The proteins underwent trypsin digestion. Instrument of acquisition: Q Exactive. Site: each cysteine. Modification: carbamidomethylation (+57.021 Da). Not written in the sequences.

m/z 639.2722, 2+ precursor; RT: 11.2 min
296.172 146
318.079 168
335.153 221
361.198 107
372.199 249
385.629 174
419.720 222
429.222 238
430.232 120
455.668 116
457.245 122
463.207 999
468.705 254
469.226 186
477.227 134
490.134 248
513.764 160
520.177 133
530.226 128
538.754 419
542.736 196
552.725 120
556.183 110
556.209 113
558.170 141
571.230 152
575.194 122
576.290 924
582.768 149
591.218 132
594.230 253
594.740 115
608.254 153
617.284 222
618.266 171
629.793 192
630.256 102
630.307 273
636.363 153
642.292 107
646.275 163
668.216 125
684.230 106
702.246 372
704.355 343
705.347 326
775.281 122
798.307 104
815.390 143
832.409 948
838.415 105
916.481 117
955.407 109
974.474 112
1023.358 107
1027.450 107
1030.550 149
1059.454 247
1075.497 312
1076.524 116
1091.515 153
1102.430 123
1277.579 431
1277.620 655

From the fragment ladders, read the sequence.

At charge 2+, a precursor m/z of 639.2722 gives a neutral mass of 1276.530 Da.

y series, C-terminal residue first, counted from water plus a proton (19.018):
y2 335.153: +316.135 = perhaps C(+57.02) + R (order unknown)
y3 463.207: +128.054 = Q
y4 576.290: +113.083 = L/I
y5 704.355: +128.065 = Q
y6 832.409: +128.054 = Q
y8 1075.497: +243.088 = perhaps D + Q, or E + N, or G + W (order unknown)
The gap from the last y ion to the whole peptide (MH+) is 202.04, which corresponds to perhaps D + S (order unknown)

The b-ion series, read from the N-terminus, with a start of 1.007 (one proton):
b 318.079: +317.072 = a gap (residues unknown)
b 702.246: +384.167 = a gap (residues unknown)

b 318.079 plus y 1075.497 differs from the neutral mass plus two protons by 115.03 = D
b 318.079 plus y 832.409 differs from the neutral mass plus two protons by 128.06 = Q

These singly charged ions give only part of the sequence: [202.04 Da]DQQQLQ[316.135 Da]. Each L may be isoleucine.

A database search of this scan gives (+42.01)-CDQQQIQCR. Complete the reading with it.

The gap of 202.04 is (+42.01)-C(+57.02), calculated 202.041.
The gap of 316.135 is C(+57.02)R, calculated 316.132.
Calculated mass 1276.529 Da; observed 1276.530 Da.

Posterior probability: 0.99
Marked peaks:
335.153  y2
463.207  y3
576.290  y4
704.355  y5
832.409  y6
1075.497  y8
318.079  b2
702.246  b5
815.390  y6-NH3
556.183  b4-H2O
684.230  b5-H2O
798.307  b6-NH3
630.256  precursor-H2O++